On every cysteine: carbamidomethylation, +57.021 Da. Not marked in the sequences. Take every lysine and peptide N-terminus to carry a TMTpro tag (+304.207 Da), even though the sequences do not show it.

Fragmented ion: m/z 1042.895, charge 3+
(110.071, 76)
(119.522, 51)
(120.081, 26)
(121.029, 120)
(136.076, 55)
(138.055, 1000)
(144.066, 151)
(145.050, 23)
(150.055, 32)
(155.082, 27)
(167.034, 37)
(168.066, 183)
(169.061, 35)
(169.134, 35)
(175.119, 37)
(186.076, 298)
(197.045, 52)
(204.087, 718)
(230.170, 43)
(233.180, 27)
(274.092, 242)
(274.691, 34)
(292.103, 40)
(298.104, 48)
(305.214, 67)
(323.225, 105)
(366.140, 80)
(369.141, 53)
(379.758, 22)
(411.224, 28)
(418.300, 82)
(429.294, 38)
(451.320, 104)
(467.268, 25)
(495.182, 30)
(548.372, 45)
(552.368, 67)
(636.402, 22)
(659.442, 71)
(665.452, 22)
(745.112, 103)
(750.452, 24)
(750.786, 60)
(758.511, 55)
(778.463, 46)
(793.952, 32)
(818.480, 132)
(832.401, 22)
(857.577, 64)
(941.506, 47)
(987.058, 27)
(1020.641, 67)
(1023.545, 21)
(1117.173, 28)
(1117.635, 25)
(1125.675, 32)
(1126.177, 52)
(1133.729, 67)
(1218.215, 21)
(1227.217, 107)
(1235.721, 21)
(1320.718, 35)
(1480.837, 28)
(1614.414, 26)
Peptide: LLQVVYLHSNNITK plus an N-glycan near 876 Da; its composition is open (highly likely)
Peak assignments:
(110.071, 76) "Imm-H"
(119.522, 51) "?"
(120.081, 26) "?"
(121.029, 120) "?"
(136.076, 55) "Imm-Y"
(138.055, 1000) "HexNAc fragment"
(144.066, 151) "HexNAc fragment"
(145.050, 23) "?"
(150.055, 32) "?"
(155.082, 27) "?"
(167.034, 37) "?"
(168.066, 183) "HexNAc-2H2O"
(169.061, 35) "?"
(169.134, 35) "?"
(175.119, 37) "?"
(186.076, 298) "HexNAc-H2O"
(197.045, 52) "?"
(204.087, 718) "HexNAc"
(230.170, 43) "?"
(233.180, 27) "?"
(274.092, 242) "?"
(274.691, 34) "?"
(292.103, 40) "?"
(298.104, 48) "?"
(305.214, 67) "whole tag"
(323.225, 105) "?"
(366.140, 80) "HexHexNAc"
(369.141, 53) "?"
(379.758, 22) "?"
(411.224, 28) "?"
(418.300, 82) "b1"
(429.294, 38) "?"
(451.320, 104) "y1"
(467.268, 25) "?"
(495.182, 30) "?"
(548.372, 45) "?"
(552.368, 67) "y2"
(636.402, 22) "?"
(659.442, 71) "b3"
(665.452, 22) "y3"
(745.112, 103) "?"
(750.452, 24) "?"
(750.786, 60) "Y0^3+"
(758.511, 55) "b4"
(778.463, 46) "?"
(793.952, 32) "?"
(818.480, 132) "Y1^3+"
(832.401, 22) "?"
(857.577, 64) "b5"
(941.506, 47) "?"
(987.058, 27) "?"
(1020.641, 67) "b6"
(1023.545, 21) "?"
(1117.173, 28) "?"
(1117.635, 25) "y7"
(1125.675, 32) "Y0^2+"
(1126.177, 52) "Y0^2+ iso1"
(1133.729, 67) "b7"
(1218.215, 21) "?"
(1227.217, 107) "Y1^2+"
(1235.721, 21) "?"
(1320.718, 35) "?"
(1480.837, 28) "?"
(1614.414, 26) "?"

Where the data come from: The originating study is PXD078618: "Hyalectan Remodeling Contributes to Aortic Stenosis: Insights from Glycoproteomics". organism=Homo sapiens. Sample details: material: aortic valve leaflet; extract: guanidine HCl extract, glycopeptide enriched (HILIC-Z); multiplexed groups: control valve, noncalcified and calcified regions of diseased valve, pooled reference. Proteins were proteolysed with trypsin. Run on Orbitrap Ascend, fragmented with HCD.